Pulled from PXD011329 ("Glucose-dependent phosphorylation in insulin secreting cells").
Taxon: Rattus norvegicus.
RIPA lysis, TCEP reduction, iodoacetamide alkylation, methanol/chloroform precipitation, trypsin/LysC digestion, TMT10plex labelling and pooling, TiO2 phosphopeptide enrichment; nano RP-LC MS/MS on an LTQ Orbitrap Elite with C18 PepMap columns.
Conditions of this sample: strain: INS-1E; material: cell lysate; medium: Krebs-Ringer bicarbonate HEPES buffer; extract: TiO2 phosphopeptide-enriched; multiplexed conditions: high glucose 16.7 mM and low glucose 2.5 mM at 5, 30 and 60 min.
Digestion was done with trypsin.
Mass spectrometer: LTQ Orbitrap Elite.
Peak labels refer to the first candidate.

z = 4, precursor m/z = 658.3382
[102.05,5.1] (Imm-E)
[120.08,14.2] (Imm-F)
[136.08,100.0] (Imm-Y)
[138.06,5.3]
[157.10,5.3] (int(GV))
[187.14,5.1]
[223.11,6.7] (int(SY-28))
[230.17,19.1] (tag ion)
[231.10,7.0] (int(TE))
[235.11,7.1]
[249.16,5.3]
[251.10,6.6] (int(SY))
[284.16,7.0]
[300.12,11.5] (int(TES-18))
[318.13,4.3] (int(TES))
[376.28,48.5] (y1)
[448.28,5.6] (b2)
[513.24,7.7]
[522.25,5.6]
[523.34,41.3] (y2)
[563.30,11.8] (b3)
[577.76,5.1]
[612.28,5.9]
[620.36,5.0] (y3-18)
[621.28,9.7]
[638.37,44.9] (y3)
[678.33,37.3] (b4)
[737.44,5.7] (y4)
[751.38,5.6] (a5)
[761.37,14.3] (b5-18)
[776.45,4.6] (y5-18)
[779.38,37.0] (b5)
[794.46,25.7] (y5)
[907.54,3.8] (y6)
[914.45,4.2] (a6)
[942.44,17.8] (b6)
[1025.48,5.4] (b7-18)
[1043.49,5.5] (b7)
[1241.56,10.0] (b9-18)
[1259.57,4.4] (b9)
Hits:
* [TMT6plex]-FADDTYTESYISTIGVDFK[TMT6plex]: 99%
Mass error: +1.2 ppm
Explained intensity: 89%
Bonds covered: 13 of 18
Residues whose order the peaks leave open: F1-A2, E8-S9, Y10-T13